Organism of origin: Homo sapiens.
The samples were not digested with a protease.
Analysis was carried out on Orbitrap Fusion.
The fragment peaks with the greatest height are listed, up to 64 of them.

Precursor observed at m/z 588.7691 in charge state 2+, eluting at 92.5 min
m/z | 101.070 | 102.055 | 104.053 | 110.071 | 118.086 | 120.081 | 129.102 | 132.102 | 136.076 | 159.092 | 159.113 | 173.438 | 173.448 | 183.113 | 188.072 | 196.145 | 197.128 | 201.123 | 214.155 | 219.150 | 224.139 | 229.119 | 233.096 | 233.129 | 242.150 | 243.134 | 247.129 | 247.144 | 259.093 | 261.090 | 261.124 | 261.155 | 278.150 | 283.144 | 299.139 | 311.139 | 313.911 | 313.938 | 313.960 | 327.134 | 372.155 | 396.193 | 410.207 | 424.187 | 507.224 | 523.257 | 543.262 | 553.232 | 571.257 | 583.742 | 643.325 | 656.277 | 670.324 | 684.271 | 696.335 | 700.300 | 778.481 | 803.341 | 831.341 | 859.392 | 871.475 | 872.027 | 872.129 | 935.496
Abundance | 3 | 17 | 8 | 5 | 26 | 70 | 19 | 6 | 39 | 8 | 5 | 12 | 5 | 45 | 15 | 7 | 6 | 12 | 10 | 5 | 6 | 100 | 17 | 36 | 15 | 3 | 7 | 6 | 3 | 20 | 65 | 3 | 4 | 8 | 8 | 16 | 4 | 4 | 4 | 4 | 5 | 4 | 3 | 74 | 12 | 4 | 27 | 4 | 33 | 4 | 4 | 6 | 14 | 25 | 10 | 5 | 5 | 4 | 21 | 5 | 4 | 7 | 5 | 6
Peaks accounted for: 118.086 y1, 247.129 y2, 261.090 b2, 684.271 b5, 831.341 b6, 229.119 y2-H2O, 233.096 a2, 656.277 a5, 803.341 a6, 410.207 internal YFV, 424.187 internal PYY, 553.232 internal EPYY, 571.257 internal PYYF, 670.324 internal PYYFV, 102.055 immonium E, 104.053 immonium M, 120.081 immonium F, 136.076 immonium Y
Proposed peptides:
* MEPYYFVEV: high
Modifications: none
Calculated mass: 1175.5209 Da
Error: +2.3 ppm
Share of listed intensity explained: 52%
Cleavages seen: 5 of 8
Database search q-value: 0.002
Source protein: 116 kDa U5 small nuclear ribonucleoprotein component (EFTUD2, Q15029)
Species: Homo sapiens
Precursor neutral mass: 1175.524 Da
Order not fixed by the main ion series: M1-E2, P3-Y5